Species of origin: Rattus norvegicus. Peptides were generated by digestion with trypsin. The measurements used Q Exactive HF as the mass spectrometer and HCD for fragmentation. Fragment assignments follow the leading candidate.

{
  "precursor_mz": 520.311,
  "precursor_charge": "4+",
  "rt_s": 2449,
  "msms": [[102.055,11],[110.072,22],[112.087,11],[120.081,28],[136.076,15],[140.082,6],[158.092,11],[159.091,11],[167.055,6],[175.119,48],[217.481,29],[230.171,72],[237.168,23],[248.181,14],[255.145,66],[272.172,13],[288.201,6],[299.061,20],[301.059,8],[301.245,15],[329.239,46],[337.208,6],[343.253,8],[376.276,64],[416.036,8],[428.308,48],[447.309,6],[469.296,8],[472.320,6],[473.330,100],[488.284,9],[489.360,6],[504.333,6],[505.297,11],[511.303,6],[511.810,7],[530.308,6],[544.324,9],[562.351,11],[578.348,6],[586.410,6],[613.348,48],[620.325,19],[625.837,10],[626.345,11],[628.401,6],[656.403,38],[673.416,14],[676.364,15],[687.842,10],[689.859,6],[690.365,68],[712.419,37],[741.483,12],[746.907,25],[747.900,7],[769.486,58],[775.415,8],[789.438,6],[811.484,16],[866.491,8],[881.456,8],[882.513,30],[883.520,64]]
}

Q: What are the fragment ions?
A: 376.276 y1 | 473.330 y2 | 237.168 y2^2 | 586.410 y3 | 505.297 b2 | 620.325 b3 | 625.837 b7^2 | 690.365 b8^2 | 746.907 b9^2 | 102.055 E immonium | 120.081 F immonium | 230.171 intact tag

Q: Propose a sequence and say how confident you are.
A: [+229.1629]-FQDTDGK[+229.1629]ELLPK[+229.1629]
Reliability: 99%
Probable second peptide in the scan: [+229.1629]-VVPMLPR [z=2] - 175.119 y1 | 272.172 y2 | 428.308 b2 | 613.348 y5 | 656.403 b4 | 712.419 y6 | 769.486 b5